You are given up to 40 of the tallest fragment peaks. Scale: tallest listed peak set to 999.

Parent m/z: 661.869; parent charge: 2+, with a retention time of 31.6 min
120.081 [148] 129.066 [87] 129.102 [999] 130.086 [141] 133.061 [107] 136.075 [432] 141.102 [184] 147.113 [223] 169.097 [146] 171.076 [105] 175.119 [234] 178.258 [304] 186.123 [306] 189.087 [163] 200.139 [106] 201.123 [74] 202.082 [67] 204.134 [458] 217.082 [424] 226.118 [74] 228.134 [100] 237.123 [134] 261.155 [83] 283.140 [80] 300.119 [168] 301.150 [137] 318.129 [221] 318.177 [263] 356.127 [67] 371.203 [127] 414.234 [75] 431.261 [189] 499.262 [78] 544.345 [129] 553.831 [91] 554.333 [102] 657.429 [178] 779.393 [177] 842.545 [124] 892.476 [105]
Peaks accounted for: 147.113 (y1+), 204.134 (y2+), 318.177 (y3+), 431.261 (y4+), 544.345 (y5+), 657.429 (y6+), 842.545 (y7+), 553.831 (y9++), 217.082 (b2+), 318.129 (b3+), 779.393 (b6+), 892.476 (b7+), 129.102 (y1-H2O+), 130.086 (y1-NH3+), 186.123 (y2-H2O+), 301.150 (y3-NH3+), 414.234 (y4-NH3+), 300.119 (b3-H2O+), 189.087 (a2+), 200.139 (internal LN-CO), 228.134 (internal LN), 136.075 (immonium Y), 554.333 (y9++ iso1)
Proposed sequence: TDTYK[Carbamidomethyl]LILNGK
Conf.: very likely, 90%
PTMs: carbamidomethylation on K5; Chemical formula: C59H99N15O19; Theoretical neutral mass: 1321.7242 Da; Bond coverage: 9 of 10; Protein match: Immunoglobulin G-binding protein G (spg, P06654); Protein positions: 226-236; Species: Streptococcus sp.; Order taken from the database: T1-D2

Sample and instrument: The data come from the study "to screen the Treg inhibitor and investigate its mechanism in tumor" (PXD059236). Sample from Homo sapiens. Conditions of this sample: strain: HEK293T expressing RUNX1-Clu-Myc; genotype: overexpression of RUNX1-Clu-Myc; treatment: MG132 then Lanatoside C; dose: MG132 5 µM; time: MG132 1 h, then Lanatoside C 6 h. Proteolysis: trypsin. Fragmentation: HCD; instrument: Orbitrap Fusion Lumos.